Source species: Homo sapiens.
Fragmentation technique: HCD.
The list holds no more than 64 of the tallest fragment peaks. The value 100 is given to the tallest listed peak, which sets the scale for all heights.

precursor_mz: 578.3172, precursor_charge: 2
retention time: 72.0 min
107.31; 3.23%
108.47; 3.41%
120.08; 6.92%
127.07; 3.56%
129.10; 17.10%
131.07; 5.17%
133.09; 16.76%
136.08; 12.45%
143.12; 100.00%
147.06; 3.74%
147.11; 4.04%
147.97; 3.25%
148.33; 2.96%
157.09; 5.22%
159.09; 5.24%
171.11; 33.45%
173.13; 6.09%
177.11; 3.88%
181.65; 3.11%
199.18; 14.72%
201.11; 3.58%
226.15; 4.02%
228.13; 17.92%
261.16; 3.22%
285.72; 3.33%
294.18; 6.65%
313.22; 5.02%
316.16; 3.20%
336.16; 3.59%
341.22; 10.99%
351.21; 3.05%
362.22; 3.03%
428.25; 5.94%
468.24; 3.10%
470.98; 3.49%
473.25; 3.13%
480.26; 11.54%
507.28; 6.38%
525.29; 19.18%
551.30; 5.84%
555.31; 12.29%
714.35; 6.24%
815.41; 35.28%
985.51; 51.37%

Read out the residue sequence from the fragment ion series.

Precursor m/z 578.3172 at 2+ works out to 1154.620 Da neutral mass.

y ladder, read from the C-terminal end, beginning with water plus a proton (19.018):
y1 147.11: +128.09 = K
y2 294.18: +147.07 = F
y3 480.26: +186.08 = W
y4 551.30: +71.04 = A
y6 815.41: +264.11 = perhaps T + Y (order unknown)
y8 985.51: +170.10 = perhaps A + V, or G + L/I (order unknown)
Step from the final y ion to the whole peptide (MH+): 170.12 = perhaps A + V, or G + L/I (order unknown)

b ladder (N-terminus first), start = proton (1.007):
b2 171.11: +170.10 = perhaps A + V, or G + L/I (order unknown)
b3 228.13: +57.02 = G
b4 341.22: +113.09 = L/I

Result: {170.10}GL{264.11}AWFK, incomplete where a mass is shown. L = Leu or Ile.

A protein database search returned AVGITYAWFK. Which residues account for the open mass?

- AV: calculated 170.106, observed 170.10
- TY: calculated 264.111, observed 264.11
The peptide's calculated mass is 1154.612 Da.

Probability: 99%
Matched peaks: 120.08 = imm(F), 129.10 = y1-H2O, 136.08 = imm(Y), 143.12 = a2, 147.11 = y1, 159.09 = imm(W), 171.11 = b2, 228.13 = b3, 294.18 = y2, 313.22 = a4, 336.16 = internal-TYA, 341.22 = b4, 480.26 = y3, 551.30 = y4, 815.41 = y6, 985.51 = y8